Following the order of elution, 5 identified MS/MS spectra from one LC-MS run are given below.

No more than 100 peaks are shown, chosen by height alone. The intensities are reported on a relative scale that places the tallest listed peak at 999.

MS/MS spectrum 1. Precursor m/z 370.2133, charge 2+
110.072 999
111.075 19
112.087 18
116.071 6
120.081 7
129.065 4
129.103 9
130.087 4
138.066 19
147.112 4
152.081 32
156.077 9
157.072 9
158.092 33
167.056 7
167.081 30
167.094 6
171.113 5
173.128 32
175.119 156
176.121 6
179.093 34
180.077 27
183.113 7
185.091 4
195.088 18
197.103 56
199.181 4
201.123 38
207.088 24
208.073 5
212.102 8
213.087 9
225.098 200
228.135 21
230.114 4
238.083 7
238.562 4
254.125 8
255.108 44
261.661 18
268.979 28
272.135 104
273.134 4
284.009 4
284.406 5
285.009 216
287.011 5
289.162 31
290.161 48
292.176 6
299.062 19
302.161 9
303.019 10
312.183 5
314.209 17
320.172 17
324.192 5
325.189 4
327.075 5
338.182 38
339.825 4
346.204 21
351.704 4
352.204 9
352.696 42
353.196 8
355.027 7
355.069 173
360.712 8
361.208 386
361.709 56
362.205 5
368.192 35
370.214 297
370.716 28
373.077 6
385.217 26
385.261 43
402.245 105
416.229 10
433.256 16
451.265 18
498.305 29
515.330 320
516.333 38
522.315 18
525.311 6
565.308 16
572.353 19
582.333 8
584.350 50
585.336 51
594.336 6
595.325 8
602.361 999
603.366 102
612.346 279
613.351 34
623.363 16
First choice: HSLLNR
P(correct): 95%
Peak identities: immonium H (110.072), immonium H iso1 (111.075), immonium R-NH3 (112.087), y1-NH3+ (158.092), int. SL-CO (173.128), y1+ (175.119), y1+ iso1 (176.121), int. SL-H2O (183.113), a2+ (197.103), int. SL (201.123), b2-H2O+ (207.088), b2+ (225.098), int. LN (228.135), y2-NH3+ (272.135), y2+ (289.162), int. SLL (314.209), b3-H2O+ (320.172), b3+ (338.182), prec-H2O++ (361.208), prec-H2O++ iso1 (361.709), prec++ (370.214), prec++ iso1 (370.716), y3-NH3+ (385.217), y3+ (402.245), b4-H2O+ (433.256), b4+ (451.265), y4-NH3+ (498.305), y4+ (515.330), y4+ iso1 (516.333), b5+ (565.308), y5-H2O+ (584.350), y5-NH3+ (585.336), y5+ (602.361), y5+ iso1 (603.366)

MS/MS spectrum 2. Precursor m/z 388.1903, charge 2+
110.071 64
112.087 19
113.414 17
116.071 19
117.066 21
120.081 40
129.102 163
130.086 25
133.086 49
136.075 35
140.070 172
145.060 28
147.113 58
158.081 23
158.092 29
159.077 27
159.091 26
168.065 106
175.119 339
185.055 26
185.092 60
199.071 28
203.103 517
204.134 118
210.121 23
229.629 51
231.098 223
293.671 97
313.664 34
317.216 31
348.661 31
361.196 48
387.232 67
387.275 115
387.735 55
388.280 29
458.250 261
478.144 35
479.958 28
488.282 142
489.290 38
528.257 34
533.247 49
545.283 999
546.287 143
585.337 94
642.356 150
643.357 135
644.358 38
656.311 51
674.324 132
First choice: TESPWR
P(correct): 99%
Peak identities: immonium R-NH3 (112.087), y1-NH3+ (158.092), immonium W (159.091), y1+ (175.119), int. SP (185.092), a2+ (203.103), b2+ (231.098), y2+ (361.196), y3+ (458.250), y4-NH3+ (528.257), y4+ (545.283), y4+ iso1 (546.287), y5-H2O+ (656.311), y5+ (674.324)

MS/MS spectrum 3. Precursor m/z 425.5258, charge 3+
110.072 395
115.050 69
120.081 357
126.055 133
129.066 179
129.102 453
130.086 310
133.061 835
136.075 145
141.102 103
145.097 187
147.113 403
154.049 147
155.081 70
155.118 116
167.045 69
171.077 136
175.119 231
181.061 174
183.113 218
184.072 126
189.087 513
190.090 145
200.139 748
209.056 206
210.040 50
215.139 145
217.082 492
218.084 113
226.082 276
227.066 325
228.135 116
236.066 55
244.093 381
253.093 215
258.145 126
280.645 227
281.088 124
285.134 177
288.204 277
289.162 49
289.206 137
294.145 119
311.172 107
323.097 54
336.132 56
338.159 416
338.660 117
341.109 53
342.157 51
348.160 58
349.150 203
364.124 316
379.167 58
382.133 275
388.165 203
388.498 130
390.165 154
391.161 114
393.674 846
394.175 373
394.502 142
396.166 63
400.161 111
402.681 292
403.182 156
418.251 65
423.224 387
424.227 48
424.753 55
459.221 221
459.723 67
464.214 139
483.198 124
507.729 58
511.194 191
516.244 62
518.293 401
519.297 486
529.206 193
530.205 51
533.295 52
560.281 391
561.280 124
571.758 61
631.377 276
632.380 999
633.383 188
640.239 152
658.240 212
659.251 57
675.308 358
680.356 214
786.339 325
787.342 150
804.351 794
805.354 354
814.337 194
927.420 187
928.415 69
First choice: DQNIEDHFEK
P(correct): 99%
Peak identities: immonium H (110.072), immonium F (120.081), y1-H2O+ (129.102), y1-NH3+ (130.086), y1+ (147.113), b2-H2O+ (226.082), b2-NH3+ (227.066), b2+ (244.093), y2-H2O+ (258.145), y4++ (280.645), y5++ (338.159), y5++ iso1 (338.660), b3-NH3+ (341.109), int. EDH-H2O (364.124), int. EDH (382.133), y6-H2O++ (393.674), y6-H2O++ iso1 (394.175), int. DHF (400.161), y6++ (402.681), y6++ iso1 (403.182), y3+ (423.224), y3+ iso1 (424.227), y7++ (459.221), y7++ iso1 (459.723), y8-NH3++ (507.729), y8++ (516.244), int. EDHF (529.206), int. EDHF iso1 (530.205), y4+ (560.281), y4+ iso1 (561.280), y9-NH3++ (571.758), y5+ (675.308), y6-H2O+ (786.339), y6-H2O+ iso1 (787.342), y6+ (804.351), y6+ iso1 (805.354)

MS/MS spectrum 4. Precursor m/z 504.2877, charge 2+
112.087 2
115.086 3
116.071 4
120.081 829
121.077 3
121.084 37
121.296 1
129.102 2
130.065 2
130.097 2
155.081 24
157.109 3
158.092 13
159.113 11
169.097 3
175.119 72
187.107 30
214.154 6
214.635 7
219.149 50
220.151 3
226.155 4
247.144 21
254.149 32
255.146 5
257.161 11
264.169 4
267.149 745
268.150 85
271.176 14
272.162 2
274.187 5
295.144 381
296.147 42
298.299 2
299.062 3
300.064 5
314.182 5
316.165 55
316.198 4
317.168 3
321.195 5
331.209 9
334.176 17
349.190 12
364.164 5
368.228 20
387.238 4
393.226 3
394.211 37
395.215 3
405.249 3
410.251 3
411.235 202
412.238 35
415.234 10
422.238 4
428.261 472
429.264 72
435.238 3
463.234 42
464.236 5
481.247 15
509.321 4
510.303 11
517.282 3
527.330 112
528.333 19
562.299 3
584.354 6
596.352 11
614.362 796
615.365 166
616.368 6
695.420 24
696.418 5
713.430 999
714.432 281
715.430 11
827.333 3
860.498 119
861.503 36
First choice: FFVSVPGVR
P(correct): 99%
Peak identities: immonium R-NH3 (112.087), immonium F (120.081), immonium F iso1 (121.084), int. PG (155.081), y1-H2O+ (157.109), y1-NH3+ (158.092), int. VS-CO (159.113), int. VS-H2O (169.097), y1+ (175.119), int. VS (187.107), y4++ (214.635), int. FV-CO (219.149), int. FV-CO iso1 (220.151), int. FV (247.144), int. VPG (254.149), y2-NH3+ (257.161), y5++ (264.169), a2+ (267.149), a2+ iso1 (268.150), y2+ (274.187), b2+ (295.144), b2+ iso1 (296.147), y3-NH3+ (314.182), int. FVS-H2O (316.165), int. FVS-H2O iso1 (317.168), y3+ (331.209), int. FVS (334.176), b3+ (394.211), b3+ iso1 (395.215), y4-H2O+ (410.251), y4-NH3+ (411.235), y4-NH3+ iso1 (412.238), y8-NH3++ (422.238), y4+ (428.261), y4+ iso1 (429.264), b4-H2O+ (463.234), b4-H2O+ iso1 (464.236), b4+ (481.247), y5-NH3+ (510.303), y5+ (527.330), y5+ iso1 (528.333), b5-H2O+ (562.299), y6-H2O+ (596.352), y6+ (614.362), y6+ iso1 (615.365), y6+ iso2 (616.368), y7-H2O+ (695.420), y7-H2O+ iso1 (696.418), y7+ (713.430), y7+ iso1 (714.432), y7+ iso2 (715.430), y8+ (860.498), y8+ iso1 (861.503)

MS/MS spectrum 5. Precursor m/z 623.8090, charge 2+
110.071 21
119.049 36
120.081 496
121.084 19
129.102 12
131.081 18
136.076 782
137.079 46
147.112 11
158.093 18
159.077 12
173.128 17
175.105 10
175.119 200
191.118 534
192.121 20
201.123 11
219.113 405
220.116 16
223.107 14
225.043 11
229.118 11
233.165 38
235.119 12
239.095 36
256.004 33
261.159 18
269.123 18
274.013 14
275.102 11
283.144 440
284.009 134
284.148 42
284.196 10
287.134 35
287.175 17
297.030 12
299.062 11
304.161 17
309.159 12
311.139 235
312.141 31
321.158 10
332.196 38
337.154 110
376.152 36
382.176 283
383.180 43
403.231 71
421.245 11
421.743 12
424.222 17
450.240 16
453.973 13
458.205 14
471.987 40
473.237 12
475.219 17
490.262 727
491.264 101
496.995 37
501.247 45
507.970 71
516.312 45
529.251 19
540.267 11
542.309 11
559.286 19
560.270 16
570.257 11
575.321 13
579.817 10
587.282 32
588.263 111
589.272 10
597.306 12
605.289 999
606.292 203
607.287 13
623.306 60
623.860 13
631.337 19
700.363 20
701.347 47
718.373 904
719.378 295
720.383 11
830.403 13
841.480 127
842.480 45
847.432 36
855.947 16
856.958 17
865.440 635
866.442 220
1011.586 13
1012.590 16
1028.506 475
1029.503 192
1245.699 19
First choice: AFYFLN[Deamidated]SVER
P(correct): 99%
Peak identities: immonium F (120.081), immonium F iso1 (121.084), immonium Y (136.076), immonium Y iso1 (137.079), y1-NH3+ (158.093), y1+ (175.119), a2+ (191.118), a2+ iso1 (192.121), int. LN[Deamidated]-CO (201.123), b2+ (219.113), b2+ iso1 (220.116), int. LN[Deamidated] (229.118), int. FL-CO (233.165), int. FL (261.159), int. FY-CO (283.144), int. FY-CO iso1 (284.148), y2-NH3+ (287.134), y2+ (304.161), int. FY (311.139), int. FY iso1 (312.141), b3+ (382.176), b3+ iso1 (383.180), y3+ (403.231), y7-H2O++ (424.222), int. FYF (458.205), y4-NH3+ (473.237), y4+ (490.262), y4+ iso1 (491.264), y5-H2O+ (587.282), y5-NH3+ (588.263), y5-NH3+ iso1 (589.272), y5+ (605.289), y5+ iso1 (606.292), y6-H2O+ (700.363), y6-NH3+ (701.347), y6+ (718.373), y6+ iso1 (719.378), y6+ iso2 (720.383), y7-H2O+ (847.432), y7+ (865.440), y7+ iso1 (866.442), y8+ (1028.506), y8+ iso1 (1029.503)

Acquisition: The sample was sourced from Homo sapiens. The peptides come from proteins digested with trypsin. Fragmented using HCD.